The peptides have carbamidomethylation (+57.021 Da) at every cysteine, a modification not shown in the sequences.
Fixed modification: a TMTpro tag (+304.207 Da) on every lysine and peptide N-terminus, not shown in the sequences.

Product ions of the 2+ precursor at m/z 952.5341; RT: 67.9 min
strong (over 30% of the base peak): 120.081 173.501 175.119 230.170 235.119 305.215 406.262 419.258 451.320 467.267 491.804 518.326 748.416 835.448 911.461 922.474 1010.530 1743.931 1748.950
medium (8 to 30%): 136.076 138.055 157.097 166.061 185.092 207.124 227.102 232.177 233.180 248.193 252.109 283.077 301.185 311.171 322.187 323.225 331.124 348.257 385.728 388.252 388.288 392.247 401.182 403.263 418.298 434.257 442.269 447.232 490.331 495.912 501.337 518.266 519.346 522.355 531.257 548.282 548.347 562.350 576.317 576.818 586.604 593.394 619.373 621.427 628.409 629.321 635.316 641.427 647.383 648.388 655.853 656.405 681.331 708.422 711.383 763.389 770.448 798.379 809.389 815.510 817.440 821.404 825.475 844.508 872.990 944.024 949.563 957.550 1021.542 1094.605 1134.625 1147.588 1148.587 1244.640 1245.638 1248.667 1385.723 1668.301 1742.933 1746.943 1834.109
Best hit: TLHNLVIQYASQGR
Match confidence: very high, 99%
Also possible: none close
PTMs: only the fixed ones
Formula: C78[13C]7H139N23[15N]2O24
Precursor error: -3.4 ppm
Share of listed intensity explained: 22%
Cleavages seen: 11 of 13
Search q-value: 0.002
Precursor neutral mass: 1903.054 Da
Assignments: b1+ (406.26), y1+ (175.12), cleaved tag (305.22), y8+ (922.47), y11+ (1248.67), y10+ (1134.63), y12+ (1385.72), y9+ (1021.54), b3+ (656.41), a3+ (628.41), b2+ (519.35), b4+ (770.45), prec-NH3++ (944.02), y7+ (809.39), b2-H2O+ (501.34), y6+ (681.33), immonium Y (136.08), y4+ (447.23), b7++ (548.35), y5+ (518.27)

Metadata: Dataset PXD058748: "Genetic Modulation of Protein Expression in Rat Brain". Species: Rattus norvegicus. Recorded for this sample: material: whole brain. The peptides come from proteins digested with trypsin. Which instrument and fragmentation? Orbitrap Fusion and HCD.